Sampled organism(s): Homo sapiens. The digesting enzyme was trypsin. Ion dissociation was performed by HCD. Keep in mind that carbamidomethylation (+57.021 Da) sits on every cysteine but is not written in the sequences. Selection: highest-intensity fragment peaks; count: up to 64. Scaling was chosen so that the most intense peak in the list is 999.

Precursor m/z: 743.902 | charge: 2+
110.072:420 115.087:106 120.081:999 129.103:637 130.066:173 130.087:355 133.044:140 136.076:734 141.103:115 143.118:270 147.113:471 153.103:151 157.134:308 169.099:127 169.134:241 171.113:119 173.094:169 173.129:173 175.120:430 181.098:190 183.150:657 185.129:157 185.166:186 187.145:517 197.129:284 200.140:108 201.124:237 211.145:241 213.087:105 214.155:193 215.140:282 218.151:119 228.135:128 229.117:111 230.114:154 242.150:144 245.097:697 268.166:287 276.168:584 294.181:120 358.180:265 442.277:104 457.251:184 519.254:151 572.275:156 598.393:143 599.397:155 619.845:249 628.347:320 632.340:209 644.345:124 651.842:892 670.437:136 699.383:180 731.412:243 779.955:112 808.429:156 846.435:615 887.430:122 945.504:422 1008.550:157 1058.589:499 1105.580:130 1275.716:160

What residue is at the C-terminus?
The residue is arginine (R).

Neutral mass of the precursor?
The neutral mass is 1485.789 Da, from (m/z − 1.00728) × 2.

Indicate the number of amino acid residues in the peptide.
It has 13 residues.

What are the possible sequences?
1) AIPM[Oxidation]LVDVLQDTR, probability 0.99

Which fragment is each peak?
- a2, 157.134
- y1, 175.120
- b2, 185.129
- y2, 276.168
- internal IPM[Oxidation], 358.180
- internal PM[Oxidation]LV, 457.251
- y4, 519.254
- internal PM[Oxidation]LVD, 572.275
- y11-64(2+), 619.845
- y5, 632.340
- y11(2+), 651.842
- y12-18(2+), 699.383
- y6, 731.412
- y7, 846.435
- y8, 945.504
- y9, 1058.589

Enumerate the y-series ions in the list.
y1, y2, y4, y5, y6, y7, y8, y9 and y11.

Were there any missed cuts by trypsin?
No.

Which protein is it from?
Deoxyhypusine hydroxylase (DOHH, Q9BU89), residues 70 to 82.